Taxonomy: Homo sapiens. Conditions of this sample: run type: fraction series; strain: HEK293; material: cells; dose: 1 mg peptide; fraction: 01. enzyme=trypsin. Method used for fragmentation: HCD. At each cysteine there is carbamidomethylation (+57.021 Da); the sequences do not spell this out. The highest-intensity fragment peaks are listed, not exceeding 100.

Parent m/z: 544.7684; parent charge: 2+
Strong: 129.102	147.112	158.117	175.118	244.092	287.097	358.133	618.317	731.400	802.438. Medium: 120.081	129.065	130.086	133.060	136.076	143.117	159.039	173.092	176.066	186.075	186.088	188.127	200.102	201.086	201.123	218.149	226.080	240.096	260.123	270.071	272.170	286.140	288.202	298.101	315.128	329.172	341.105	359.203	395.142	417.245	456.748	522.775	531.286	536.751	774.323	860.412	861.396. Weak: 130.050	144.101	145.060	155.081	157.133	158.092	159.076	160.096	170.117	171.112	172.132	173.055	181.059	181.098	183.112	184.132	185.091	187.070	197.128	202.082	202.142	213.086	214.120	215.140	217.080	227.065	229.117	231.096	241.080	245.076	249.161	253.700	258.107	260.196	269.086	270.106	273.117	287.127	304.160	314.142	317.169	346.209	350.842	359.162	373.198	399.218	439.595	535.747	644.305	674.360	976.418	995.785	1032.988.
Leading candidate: (+43.01)-DQALSNAQAK (almost certain, 99%)
PTMs: carbamylation on the N-terminus
Chemical formula: C43H73N15O18
Calculated mass: 1087.5258 Da
Error: -3.3 ppm
Explained intensity: 47%
Bonds covered: 9 of 9
Protein: Angiomotin (AMOT, Q4VCS5)
Taxon: Homo sapiens
Observed mass: 1087.522 Da
Stretches of unproven order: none
Annotated peaks: y1 147.112, y2 218.149, y3 346.209, y4 417.245, y5 531.286, y6 618.317, y7 731.400, y8 802.438, b1 159.039, b2 287.097, b3 358.133, y1-H2O 129.102, y1-NH3 130.086, y2-NH3 201.123, y9-H2O 2+ 456.748, b2-H2O 269.086, b2-NH3 270.071, b3-NH3 341.105, int. NA-CO 158.092, int. NA 186.088, int. QA 200.102, int. SN 202.082, int. SNA 273.117, int. NAQ 314.142